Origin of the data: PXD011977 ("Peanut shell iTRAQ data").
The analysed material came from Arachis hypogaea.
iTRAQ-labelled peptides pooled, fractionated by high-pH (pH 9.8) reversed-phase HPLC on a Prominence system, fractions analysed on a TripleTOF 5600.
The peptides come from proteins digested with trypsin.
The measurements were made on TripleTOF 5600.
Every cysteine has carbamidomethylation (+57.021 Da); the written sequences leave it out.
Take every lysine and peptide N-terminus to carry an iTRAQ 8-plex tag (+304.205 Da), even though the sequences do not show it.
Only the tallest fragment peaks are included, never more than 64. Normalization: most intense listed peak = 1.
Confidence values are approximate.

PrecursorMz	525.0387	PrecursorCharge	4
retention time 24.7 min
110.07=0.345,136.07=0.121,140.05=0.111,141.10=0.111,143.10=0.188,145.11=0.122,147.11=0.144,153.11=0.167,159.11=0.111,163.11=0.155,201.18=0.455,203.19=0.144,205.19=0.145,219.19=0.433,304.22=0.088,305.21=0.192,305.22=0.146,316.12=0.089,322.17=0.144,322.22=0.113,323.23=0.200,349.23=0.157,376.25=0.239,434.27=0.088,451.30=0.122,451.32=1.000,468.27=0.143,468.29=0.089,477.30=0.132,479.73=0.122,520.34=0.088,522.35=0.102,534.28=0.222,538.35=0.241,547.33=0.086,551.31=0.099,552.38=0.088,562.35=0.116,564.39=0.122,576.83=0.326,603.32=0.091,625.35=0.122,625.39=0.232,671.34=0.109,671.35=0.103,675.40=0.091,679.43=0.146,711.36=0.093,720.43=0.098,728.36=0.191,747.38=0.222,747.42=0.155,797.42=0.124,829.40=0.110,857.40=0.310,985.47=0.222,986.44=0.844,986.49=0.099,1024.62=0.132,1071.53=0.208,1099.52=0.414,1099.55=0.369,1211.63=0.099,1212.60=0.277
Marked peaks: 110.07 = immonium H | 305.21 = whole tag | 434.27 = y(5)-H2O++ | 451.32 = y(1)+ | 520.34 = y(2)-H2O+ | 534.28 = b(2)+ | 538.35 = y(2)+ | 547.33 = y(7)-H2O++ | 625.39 = y(3)+ | 671.34 = b(3)+ | 711.36 = b(4)-NH3+ | 720.43 = y(4)-H2O+ | 728.36 = b(4)+ | 829.40 = a(5)+ | 857.40 = b(5)+ | 986.44 = b(6)+ | 1071.53 = a(7)+ | 1099.52 = b(7)+ | 1212.60 = b(8)+
Shortlist:
1) NDHGEELLFLSSK (prob. 0.99)
Modified residues: only the fixed ones
Elemental formula: C79[13C]14H149N23[15N]2O29
Mass error: -5.1 ppm
Explained intensity: 42%
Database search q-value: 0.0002
Observed mass: 2096.126 Da
Order taken from the database: N1-D2, F9-L10